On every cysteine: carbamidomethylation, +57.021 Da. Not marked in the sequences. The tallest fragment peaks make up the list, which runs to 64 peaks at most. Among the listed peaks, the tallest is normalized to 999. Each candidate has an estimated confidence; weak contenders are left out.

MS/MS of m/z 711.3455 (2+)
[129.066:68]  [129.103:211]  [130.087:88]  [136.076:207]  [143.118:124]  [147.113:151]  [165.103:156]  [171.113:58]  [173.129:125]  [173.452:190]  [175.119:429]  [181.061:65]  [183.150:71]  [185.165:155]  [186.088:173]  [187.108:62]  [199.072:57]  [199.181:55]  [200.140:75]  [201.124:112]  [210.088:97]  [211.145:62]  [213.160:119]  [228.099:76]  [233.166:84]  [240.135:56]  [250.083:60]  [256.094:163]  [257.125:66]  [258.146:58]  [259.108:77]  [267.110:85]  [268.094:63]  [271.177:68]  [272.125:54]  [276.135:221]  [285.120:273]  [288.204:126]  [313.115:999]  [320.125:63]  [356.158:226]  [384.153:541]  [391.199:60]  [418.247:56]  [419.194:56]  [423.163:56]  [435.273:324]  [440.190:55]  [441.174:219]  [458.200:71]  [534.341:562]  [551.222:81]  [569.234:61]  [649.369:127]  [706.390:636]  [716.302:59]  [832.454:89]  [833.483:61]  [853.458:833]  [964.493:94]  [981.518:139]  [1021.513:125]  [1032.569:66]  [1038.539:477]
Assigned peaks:
m/z 313.115: b(4)
m/z 853.458: y(7)
m/z 706.390: y(6)
m/z 534.341: y(4)
m/z 384.153: b(5)
m/z 1038.539: y(9)
m/z 175.119: y(1)
m/z 435.273: y(3)
m/z 285.120: a(4)
m/z 356.158: a(5)
m/z 276.135: int(QF)
m/z 441.174: b(6)
m/z 186.088: int(GQ)
m/z 256.094: b(3)
m/z 981.518: y(8)
m/z 649.369: y(5)
m/z 288.204: y(2)
m/z 1021.513: y(9)-NH3
m/z 964.493: y(8)-NH3
m/z 551.222: b(7)-H2O
m/z 228.099: a(3)
m/z 271.177: y(2)-NH3
m/z 129.066: int(GA)
m/z 257.125: int(AGQ)
m/z 181.061: b(2)-H2O
m/z 320.125: int(FGD)
m/z 569.234: b(7)
m/z 716.302: b(8)
m/z 199.072: b(2)
m/z 419.194: int(FGDV)
m/z 418.247: y(3)-NH3
m/z 423.163: b(6)-H2O
m/z 272.125: int(GDV)
Proposed peptide: [-17.0265]-QSGGAGQFGDVFIR (confidence 0.99)
Mods: cyclisation to pyroglutamate on the N-terminus | Monoisotopic mass: 1420.6735 Da | Precursor mass error: +2.1 ppm | Cleavages seen: 12 of 13 | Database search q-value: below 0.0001 | Observed mass: 1420.676 Da

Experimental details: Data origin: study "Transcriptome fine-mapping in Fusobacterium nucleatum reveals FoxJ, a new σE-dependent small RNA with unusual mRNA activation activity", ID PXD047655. Biological source: Fusobacterium nucleatum subsp. nucleatum ATCC 23726. Recorded for this sample: strain: ATCC 23726; material: cells; genome: NZ_CP028109.1. Protease: trypsin. Fragmentation: HCD; instrument: Orbitrap Fusion.